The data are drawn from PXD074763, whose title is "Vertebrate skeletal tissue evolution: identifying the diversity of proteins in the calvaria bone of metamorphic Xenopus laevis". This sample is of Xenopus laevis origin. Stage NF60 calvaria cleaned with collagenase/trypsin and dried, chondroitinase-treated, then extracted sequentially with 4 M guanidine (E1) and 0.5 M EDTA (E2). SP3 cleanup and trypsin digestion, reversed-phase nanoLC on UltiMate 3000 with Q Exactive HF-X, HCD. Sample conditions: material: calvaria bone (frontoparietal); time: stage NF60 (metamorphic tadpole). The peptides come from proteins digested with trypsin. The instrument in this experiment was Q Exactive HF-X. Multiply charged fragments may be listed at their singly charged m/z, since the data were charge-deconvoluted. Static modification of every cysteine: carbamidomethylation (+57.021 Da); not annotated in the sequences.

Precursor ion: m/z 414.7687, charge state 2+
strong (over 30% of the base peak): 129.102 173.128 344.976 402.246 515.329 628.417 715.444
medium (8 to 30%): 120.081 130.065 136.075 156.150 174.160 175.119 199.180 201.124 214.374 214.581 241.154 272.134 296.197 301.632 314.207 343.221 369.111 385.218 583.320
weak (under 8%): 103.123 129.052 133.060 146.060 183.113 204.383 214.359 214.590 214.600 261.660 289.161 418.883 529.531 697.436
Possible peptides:
- LSLILNR (confidence 99%)
Elemental formula: C37H69N11O10
Identified fragments:
173.128	a2
175.119	y1
183.113	b2-H2O
201.124	b2
272.134	y2-NH3
289.161	y2
296.197	b3-H2O
314.207	b3
385.218	y3-NH3
402.246	y3
515.329	y4
628.417	y5
697.436	y6-H2O
715.444	y6